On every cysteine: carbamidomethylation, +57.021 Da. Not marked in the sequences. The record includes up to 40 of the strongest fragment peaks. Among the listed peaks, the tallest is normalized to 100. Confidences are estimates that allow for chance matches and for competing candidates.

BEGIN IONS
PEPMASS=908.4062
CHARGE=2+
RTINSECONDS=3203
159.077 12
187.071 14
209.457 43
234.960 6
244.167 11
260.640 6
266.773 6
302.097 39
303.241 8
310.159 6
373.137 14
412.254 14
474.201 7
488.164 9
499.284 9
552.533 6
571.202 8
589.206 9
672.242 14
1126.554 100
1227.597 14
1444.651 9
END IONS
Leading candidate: DADADTTPNWETSPAPK
Chance of being right: 99%
Next best: none
PTMs: none
Chemical formula: C77H114N20O31
Monoisotopic mass: 1814.7959 Da
Intensity explained: 73%
Bond coverage: 9 of 16
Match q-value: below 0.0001
Ions assigned: y2 +PK (244.167), y4 +PA (412.254), y5 +S (499.284), y10 (1126.554), y11 +T (1227.597), b2 +DA (187.071), b3 +D (302.097), b4 +A (373.137), b5 +D (488.164), b6 +T (589.206), b6-18 (571.202), b7-18 (672.242), a2 (159.077)

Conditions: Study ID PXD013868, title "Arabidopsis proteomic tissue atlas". The material is from Arabidopsis thaliana. Conditions of this sample: strain: Columbia-0; genotype: wild type. Digestion protease: trypsin. Peptides were fragmented with HCD and the spectra were recorded on Q Exactive HF.